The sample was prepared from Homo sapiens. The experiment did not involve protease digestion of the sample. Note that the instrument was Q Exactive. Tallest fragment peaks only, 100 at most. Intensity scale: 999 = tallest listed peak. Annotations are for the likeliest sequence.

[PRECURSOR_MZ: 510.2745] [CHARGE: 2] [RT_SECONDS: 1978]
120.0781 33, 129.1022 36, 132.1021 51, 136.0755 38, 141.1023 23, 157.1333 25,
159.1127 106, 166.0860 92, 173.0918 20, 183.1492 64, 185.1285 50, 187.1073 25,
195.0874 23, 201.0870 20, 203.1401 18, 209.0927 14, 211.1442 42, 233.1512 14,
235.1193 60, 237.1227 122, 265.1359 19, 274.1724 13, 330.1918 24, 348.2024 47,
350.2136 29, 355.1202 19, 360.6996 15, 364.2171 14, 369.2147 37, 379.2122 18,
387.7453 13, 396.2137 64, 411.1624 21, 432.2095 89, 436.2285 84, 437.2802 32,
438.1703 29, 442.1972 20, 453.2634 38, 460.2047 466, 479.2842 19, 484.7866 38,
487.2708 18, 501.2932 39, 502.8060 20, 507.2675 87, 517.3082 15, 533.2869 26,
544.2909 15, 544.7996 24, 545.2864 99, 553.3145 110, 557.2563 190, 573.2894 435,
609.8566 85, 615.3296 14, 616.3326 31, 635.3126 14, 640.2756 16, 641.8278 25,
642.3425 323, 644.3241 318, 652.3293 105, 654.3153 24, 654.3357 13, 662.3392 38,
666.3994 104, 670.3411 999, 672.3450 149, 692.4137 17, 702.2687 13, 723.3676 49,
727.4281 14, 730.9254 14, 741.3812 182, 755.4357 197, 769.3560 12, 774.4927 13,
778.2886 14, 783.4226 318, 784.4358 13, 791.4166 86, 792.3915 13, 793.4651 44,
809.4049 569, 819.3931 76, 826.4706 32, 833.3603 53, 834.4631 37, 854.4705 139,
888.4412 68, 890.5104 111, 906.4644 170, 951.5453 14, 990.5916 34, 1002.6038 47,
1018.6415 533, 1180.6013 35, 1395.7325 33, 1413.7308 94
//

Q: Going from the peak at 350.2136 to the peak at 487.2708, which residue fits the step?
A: Delta = 137.0572; match: histidine (H) (residue mass 137.0589).

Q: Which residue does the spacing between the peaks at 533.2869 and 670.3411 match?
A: Spacing 137.0542 -> histidine (H), residue mass 137.0589.

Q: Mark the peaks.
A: y1 +F at 166.0860 | y2 +A at 237.1227 | y3 +L at 350.2136 | y4 +H at 487.2708 | y5 +G at 544.2909 | y6 +A at 615.3296 | y7 +G at 672.3450 | y8 +H at 809.4049 | y9 +P at 906.4644 | b2 +LP at 211.1442 | b3 +H at 348.2024 | b6 +GAG at 533.2869 | b7 +H at 670.3411 | b8 +L at 783.4226 | b9 +A at 854.4705 | b3-H2O at 330.1918 | b7-H2O at 652.3293 | a2 at 183.1492 | a8 at 755.4357 | a9 at 826.4706 | internal AGHL at 379.2122 | internal PHGAGH at 557.2563 | Imm-F at 120.0781

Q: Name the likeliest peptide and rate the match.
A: LPHGAGHLAF [0.99]